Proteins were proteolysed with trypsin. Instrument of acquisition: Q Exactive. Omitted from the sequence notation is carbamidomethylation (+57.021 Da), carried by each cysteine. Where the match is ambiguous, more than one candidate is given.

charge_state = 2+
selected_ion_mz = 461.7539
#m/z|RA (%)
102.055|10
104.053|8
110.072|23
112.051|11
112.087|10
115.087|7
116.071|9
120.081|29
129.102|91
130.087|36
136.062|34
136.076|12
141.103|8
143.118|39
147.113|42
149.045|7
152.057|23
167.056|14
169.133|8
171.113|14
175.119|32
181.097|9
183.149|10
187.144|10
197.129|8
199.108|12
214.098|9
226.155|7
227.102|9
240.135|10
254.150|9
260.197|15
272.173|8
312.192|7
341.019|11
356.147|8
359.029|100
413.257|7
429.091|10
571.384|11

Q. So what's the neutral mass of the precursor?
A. From (m/z − 1.00728) × 2 we get 921.493 Da.

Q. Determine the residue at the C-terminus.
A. Lysine [K].

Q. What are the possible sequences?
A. GLT(+79.97)PTILK (prob. 0.99)

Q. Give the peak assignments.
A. y(1)-H2O at 129.10, y(1)-NH3 at 130.09, a(2) at 143.12, y(1) at 147.11, b(2) at 171.11, b(3)-H3PO4 at 254.15, y(2) at 260.20, internal PTI at 312.19, y(5) at 571.38

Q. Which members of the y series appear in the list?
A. y1, y2 and y5.

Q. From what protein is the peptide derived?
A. Cenp-O kinetochore centromere component (NCU09100, Q7SFQ0), residues 62 to 69.